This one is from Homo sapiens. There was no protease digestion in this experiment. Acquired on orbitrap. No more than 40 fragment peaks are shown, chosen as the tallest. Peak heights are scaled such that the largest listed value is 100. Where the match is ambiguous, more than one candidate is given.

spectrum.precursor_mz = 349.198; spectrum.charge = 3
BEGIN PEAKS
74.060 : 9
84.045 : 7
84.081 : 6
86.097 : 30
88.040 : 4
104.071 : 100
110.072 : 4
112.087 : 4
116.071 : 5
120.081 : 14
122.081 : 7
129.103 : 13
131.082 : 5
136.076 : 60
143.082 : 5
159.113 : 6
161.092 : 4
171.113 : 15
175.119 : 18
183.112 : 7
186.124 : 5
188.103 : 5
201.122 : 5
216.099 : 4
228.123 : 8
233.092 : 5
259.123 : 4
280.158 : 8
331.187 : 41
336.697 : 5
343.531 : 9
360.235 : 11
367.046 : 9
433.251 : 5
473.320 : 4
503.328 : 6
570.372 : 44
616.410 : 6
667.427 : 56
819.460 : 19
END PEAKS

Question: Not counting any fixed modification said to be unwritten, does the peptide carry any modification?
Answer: No reportable modification.

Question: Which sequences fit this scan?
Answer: YNTPPLGKR 99%

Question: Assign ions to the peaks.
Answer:
136.076,imm. Y
667.427,y6
570.372,y5
86.097,imm. L/I
175.119,y1
360.235,y3
74.060,imm. T
84.081,imm. K-NH3
433.251,y8-NH3++
112.087,imm. R-NH3
473.320,y4

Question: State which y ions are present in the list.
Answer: y1, y3, y4, y5 and y6.

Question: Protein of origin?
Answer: Phosphorylase b kinase regulatory subunit beta (PHKB, Q93100), residues 1055 to 1063.

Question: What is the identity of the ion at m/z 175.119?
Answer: The ion at m/z 175.119 is y1, corresponding to the last residue (R), charge 1+.